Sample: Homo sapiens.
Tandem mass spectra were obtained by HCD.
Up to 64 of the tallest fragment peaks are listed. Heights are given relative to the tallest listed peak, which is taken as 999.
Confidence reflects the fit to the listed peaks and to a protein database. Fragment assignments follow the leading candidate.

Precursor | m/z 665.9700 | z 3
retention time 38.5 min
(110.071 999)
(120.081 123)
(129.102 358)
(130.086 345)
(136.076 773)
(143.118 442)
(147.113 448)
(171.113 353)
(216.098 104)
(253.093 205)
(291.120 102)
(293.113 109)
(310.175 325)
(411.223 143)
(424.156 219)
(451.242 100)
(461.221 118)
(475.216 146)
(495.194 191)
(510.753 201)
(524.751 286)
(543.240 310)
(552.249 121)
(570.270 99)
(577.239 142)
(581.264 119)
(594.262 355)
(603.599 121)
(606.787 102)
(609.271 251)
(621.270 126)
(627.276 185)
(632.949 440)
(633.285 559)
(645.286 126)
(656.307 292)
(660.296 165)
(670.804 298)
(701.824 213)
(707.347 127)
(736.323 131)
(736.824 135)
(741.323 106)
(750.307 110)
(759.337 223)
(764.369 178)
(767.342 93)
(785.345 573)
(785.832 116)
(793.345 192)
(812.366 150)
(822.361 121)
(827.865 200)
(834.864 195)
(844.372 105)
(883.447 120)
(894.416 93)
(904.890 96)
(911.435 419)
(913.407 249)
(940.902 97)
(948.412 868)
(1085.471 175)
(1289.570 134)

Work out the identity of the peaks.
m/z 147.113: y1 +K
m/z 310.175: y2 +Y
m/z 411.223: y3 +T
m/z 656.307: y5 +MN
m/z 785.345: y6 +E
m/z 948.412: y7 +Y
m/z 1085.471: y8 +H
m/z 543.240: y8++
m/z 1289.570: y10 +GF
m/z 645.286: y10++
m/z 701.824: y11++ +I
m/z 759.337: y12++ +D
m/z 827.865: y13++ +H
m/z 913.407: y15++ +GN
m/z 609.271: y15+++
m/z 632.949: y16+++ +A
m/z 171.113: b2 +VA
m/z 594.262: b6
m/z 707.347: b7 +I
m/z 764.369: b8 +G
m/z 911.435: b9 +F
m/z 524.751: b10++ +H
m/z 670.804: b12++ +YE
m/z 736.323: b13++ +M
m/z 793.345: b14++ +N
m/z 129.102: y1-H2O
m/z 130.086: y1-NH3
m/z 767.342: y6-H2O
m/z 904.890: y15-NH3++
m/z 461.221: b5-H2O
m/z 577.239: b6-NH3
m/z 894.416: b9-NH3
m/z 834.864: b15-H2O++
m/z 143.118: a2
m/z 883.447: a9
m/z 660.296: precursor-NH3+++
m/z 216.098: int. NT
m/z 253.093: int. HD
m/z 293.113: int. YE
m/z 424.156: int. YEM
m/z 110.071: imm. H
m/z 120.081: imm. F
m/z 136.076: imm. Y
m/z 633.285: y16+++ M+1
m/z 736.824: b13++ M+1

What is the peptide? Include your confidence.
{"VAGNHDIGFHYEMNTYK": "99%"}